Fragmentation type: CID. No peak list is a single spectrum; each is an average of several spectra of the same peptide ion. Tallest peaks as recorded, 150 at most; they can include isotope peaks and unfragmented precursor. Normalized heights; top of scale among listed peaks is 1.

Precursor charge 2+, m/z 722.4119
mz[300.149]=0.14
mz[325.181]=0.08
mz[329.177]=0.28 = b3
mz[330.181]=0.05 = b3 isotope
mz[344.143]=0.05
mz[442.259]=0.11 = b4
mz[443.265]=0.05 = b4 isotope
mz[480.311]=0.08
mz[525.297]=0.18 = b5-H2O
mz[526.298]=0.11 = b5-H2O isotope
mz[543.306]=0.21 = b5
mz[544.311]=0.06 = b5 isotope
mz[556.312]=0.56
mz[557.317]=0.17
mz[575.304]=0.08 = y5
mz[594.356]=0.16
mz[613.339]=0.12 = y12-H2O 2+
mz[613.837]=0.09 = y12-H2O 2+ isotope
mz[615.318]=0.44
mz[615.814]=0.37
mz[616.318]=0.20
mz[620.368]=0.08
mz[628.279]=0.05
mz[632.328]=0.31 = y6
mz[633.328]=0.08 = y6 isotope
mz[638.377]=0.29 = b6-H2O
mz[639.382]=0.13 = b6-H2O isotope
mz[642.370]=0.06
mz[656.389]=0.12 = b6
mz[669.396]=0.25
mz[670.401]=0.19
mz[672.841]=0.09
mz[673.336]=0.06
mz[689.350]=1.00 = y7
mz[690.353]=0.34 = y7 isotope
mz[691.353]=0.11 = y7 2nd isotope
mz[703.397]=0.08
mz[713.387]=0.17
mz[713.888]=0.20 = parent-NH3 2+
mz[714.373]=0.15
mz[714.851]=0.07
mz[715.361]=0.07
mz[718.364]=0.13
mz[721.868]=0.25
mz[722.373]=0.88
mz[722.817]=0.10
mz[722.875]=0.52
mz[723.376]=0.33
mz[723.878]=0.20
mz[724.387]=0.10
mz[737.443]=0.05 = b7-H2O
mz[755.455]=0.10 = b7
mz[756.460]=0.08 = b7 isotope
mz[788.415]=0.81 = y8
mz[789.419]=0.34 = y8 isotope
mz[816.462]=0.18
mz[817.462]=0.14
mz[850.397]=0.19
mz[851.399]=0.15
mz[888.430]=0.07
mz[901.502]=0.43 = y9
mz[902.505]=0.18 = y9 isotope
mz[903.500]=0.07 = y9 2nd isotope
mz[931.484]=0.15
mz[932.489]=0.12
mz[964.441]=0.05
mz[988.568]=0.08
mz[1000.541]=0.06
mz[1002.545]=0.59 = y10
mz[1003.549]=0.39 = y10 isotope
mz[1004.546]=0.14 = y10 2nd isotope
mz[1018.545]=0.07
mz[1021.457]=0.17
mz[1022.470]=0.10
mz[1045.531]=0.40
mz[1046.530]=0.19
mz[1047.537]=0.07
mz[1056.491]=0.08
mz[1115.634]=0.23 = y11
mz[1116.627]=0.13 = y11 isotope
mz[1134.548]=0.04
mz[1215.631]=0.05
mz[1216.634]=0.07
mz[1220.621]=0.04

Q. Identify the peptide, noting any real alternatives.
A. SLQITLVGGSIAER, probability 99%

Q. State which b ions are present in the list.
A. b3, b4, b5, b6 and b7.